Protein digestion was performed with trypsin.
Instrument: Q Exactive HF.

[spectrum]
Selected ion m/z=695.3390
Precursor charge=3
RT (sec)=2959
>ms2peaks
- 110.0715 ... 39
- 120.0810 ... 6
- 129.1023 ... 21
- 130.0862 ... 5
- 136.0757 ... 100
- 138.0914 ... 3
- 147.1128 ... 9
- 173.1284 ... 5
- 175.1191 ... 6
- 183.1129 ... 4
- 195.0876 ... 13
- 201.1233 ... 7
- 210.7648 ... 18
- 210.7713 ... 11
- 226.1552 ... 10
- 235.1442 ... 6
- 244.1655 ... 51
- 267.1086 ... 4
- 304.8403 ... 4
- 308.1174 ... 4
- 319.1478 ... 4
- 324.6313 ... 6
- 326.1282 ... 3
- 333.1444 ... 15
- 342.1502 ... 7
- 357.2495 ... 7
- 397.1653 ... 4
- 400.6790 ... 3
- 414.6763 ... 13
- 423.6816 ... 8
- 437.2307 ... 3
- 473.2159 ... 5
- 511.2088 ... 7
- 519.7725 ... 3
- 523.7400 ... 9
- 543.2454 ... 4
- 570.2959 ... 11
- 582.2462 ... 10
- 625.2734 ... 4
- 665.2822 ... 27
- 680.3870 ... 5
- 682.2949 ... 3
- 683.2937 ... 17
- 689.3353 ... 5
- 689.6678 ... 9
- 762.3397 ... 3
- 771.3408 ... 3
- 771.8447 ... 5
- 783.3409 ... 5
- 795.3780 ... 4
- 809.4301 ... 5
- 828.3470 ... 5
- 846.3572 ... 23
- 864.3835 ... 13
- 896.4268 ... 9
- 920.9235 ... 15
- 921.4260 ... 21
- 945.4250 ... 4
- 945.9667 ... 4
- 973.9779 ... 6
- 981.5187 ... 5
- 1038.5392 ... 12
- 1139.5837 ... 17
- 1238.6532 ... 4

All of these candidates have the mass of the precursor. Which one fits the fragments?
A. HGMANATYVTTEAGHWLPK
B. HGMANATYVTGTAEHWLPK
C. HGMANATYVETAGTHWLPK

Final answer: B, HGMANATYVTGTAEHWLPK.

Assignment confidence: 0.99
What each peak is:
* 110.0715 = imm. H
* 129.1023 = y1-H2O+
* 130.0862 = y1-NH3+
* 136.0757 = imm. Y
* 147.1128 = y1+
* 173.1284 = int. VT-CO
* 183.1129 = int. VT-H2O
* 195.0876 = b2+
* 201.1233 = int. VT
* 226.1552 = y2-H2O+
* 244.1655 = y2+
* 267.1086 = int. EH
* 308.1174 = b3-H2O+
* 326.1282 = b3+
* 333.1444 = b7-H2O++
* 342.1502 = b7++
* 357.2495 = y3+
* 397.1653 = b4+
* 414.6763 = b8-H2O++
* 423.6816 = b8++
* 437.2307 = int. HWL
* 473.2159 = b9++
* 511.2088 = b5+
* 519.7725 = y9++
* 523.7400 = b10++
* 543.2454 = b11-H2O++
* 570.2959 = y10++
* 582.2462 = b6+
* 665.2822 = b7-H2O+
* 680.3870 = y5+
* 683.2937 = b7+
* 689.3353 = parent-H2O+++
* 689.6678 = parent-NH3+++
* 762.3397 = b15-H2O++
* 771.3408 = b15++
* 771.8447 = b15++ 13C
* 809.4301 = y6+
* 828.3470 = b8-H2O+
* 846.3572 = b8+
* 864.3835 = b16++
* 920.9235 = b17++
* 921.4260 = b17++ 13C
* 945.4250 = b9+
* 973.9779 = y18++
* 981.5187 = y8+
* 1038.5392 = y9+
* 1139.5837 = y10+
* 1238.6532 = y11+